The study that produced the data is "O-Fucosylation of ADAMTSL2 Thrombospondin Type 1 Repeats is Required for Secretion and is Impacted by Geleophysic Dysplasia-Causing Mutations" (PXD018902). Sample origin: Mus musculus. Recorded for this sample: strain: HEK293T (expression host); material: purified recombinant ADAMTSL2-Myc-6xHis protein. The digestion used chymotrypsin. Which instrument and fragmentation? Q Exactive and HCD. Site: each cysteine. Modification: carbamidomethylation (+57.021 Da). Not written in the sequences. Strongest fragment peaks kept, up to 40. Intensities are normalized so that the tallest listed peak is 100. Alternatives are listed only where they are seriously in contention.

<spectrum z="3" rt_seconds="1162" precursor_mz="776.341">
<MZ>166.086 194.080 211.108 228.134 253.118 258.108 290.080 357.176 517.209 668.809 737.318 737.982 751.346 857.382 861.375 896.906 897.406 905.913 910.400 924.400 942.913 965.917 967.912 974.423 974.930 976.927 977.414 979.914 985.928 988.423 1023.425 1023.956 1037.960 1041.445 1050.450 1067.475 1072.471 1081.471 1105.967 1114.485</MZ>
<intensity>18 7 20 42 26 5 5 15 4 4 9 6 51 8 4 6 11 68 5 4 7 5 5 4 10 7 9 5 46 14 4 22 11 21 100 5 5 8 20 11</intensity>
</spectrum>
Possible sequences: {"VQECPPDGRSFREEQCVSF": "99%"}
PTMs: only the fixed ones | Molecular formula: C97H147N29O34S2 | Bonds covered: 9 of 18 | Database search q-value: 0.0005 | From protein: ADAMTS-like protein 2 (Adamtsl2, Q7TSK7) | Residues: 102-120 | Organism: Mus musculus
What each peak is: 1050.45 y17 2+, 905.91 y15 2+, 751.35 y12 2+, 985.93 y16 2+, 228.13 b2, 253.12 y2, 1041.45 y17-H2O 2+, 211.11 b2-NH3, 1105.97 y18-NH3 2+, 166.09 y1, 357.18 b3, 988.42 b16 2+, 897.41 y15-NH3 2+, 1114.49 y18 2+, 1037.96 b17 2+, 977.41 y16-NH3 2+, 1081.47 b18 2+, 857.38 y14 2+, 976.93 y16-H2O 2+, 896.91 y15-H2O 2+, 979.91 b16-NH3 2+, 258.11 internal QE, 1072.47 b18-H2O 2+, 290.08 internal EC, 517.21 b4